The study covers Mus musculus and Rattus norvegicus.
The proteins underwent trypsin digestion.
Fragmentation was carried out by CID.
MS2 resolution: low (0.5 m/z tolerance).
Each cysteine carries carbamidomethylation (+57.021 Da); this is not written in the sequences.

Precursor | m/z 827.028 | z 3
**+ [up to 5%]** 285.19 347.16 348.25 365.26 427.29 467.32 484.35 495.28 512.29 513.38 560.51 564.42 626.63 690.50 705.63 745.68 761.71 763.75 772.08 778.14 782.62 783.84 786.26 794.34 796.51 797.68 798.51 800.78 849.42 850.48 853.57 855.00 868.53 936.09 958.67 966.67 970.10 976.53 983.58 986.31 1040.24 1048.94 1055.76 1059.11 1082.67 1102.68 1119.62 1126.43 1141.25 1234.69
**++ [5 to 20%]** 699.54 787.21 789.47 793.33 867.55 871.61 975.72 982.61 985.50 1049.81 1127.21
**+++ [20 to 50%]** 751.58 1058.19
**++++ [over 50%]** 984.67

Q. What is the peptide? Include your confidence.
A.
1. INHFPEDNDYDHDSSEYLLR (0.99)

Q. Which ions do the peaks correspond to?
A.
ion	m/z
b3-NH3	348.25
b3	365.26
b7²⁺	427.29
b4-NH3	495.28
b4	512.29
y4	564.42
y11²⁺	699.54
y18³⁺	751.58
y19³⁺	789.47
b7	853.57
y7	867.55
y7 M+1	868.53
y14²⁺	871.61
y15²⁺	936.09
y16-H2O²⁺	975.72
y8	982.61
y8 M+1	983.58
y16²⁺	984.67
y17²⁺	1058.19
y9	1119.62
y10	1234.69

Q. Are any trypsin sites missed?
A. Missed sites: 0.

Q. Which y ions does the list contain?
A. y4, y7, y8, y9, y10, y11, y14, y15, y16, y17, y18 and y19.

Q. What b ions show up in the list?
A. b3, b4 and b7.